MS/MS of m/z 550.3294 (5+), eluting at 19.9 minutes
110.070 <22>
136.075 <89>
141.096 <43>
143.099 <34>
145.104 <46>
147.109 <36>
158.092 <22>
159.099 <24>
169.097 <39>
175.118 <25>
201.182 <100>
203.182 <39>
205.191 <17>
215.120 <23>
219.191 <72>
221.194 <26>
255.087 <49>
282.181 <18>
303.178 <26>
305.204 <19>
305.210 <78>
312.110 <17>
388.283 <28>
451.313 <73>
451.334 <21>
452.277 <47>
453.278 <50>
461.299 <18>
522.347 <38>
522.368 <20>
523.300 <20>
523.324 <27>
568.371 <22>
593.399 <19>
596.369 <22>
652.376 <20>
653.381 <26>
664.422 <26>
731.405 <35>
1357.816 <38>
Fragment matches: y1 +K[iTRAQ8plex] at 451.313 | y2 +A at 522.347 | y4 +AA at 664.422 | b2 +K[iTRAQ8plex]Y at 596.369 | b6 at 1357.816 | b6+++ at 453.278 | a2 at 568.371 | internal PAL at 282.181 | Y immonium at 136.075 | whole tag at 305.210
Rank 1: K[iTRAQ8plex]YTEVK[iTRAQ8plex]PALTNMVAAAK[iTRAQ8plex] (confidence 70%) / [iTRAQ8plex]-KYTEVK[iTRAQ8plex]PALTNMVAAAK[iTRAQ8plex] (confidence 5%) / another sequence or form (confidence 25%)

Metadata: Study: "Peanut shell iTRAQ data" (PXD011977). Material from Arachis hypogaea was analysed. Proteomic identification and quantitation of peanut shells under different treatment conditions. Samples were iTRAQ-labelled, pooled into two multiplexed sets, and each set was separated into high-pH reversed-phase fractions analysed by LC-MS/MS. The digesting enzyme was trypsin. The experiment used TripleTOF 5600 as its mass spectrometer.